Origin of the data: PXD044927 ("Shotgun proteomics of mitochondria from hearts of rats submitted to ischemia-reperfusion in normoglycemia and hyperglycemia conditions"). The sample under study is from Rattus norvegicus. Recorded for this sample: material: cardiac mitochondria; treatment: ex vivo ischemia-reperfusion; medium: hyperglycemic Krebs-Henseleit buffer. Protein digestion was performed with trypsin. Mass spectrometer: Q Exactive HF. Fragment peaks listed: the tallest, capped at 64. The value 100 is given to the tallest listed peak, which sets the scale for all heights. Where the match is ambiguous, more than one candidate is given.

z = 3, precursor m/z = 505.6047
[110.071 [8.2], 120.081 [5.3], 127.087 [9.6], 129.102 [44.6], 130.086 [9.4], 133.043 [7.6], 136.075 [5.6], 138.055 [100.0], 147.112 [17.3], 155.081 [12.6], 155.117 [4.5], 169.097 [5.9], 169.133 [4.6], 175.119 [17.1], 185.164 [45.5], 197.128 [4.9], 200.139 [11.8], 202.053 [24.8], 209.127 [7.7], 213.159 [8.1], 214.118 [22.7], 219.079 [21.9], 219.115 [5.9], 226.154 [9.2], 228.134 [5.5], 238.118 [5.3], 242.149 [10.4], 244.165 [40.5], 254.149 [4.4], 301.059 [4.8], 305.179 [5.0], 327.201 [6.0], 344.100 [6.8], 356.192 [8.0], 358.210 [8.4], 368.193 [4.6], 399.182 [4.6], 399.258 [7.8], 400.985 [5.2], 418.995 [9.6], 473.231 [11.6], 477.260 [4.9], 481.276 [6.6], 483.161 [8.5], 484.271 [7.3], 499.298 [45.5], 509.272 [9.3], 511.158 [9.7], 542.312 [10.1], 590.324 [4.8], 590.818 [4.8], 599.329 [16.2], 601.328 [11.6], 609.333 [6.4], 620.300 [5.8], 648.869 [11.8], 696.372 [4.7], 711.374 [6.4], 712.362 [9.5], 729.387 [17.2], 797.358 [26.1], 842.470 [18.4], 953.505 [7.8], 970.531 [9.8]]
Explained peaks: 147.112 y1, 244.165 y2, 358.210 y3, 473.231 y4, 601.328 y5, 729.387 y6, 842.470 y7, 970.531 y8, 542.312 y9^2+, 599.329 y10^2+, 648.869 y11^2+, 219.079 b2, 129.102 y1-H2O, 130.086 y1-NH3, 226.154 y2-H2O, 711.374 y6-H2O, 712.362 y6-NH3, 356.192 y6-H2O^2+, 953.505 y8-NH3, 477.260 y8-NH3^2+, 590.324 y10-H2O^2+, 590.818 y10-NH3^2+, 155.081 b2-CH4SO, 254.149 b3-CH4SO, 368.193 b4-CH4SO, 481.276 b5-CH4SO, 609.333 b6-CH4SO, 484.271 prec-CH4SO^3+, 327.201 int(VNL)
What it could be:
* AM(ox)VNLQIQKDNPK, 99%
PTMs: oxidation on M2
Molecular formula: C64H111N19O21S
Error: +0.0 ppm
Share of listed intensity explained: 43%
From protein: CDGSH iron-sulfur domain-containing protein 1 (Cisd1, B0K020)
Residues: 43-55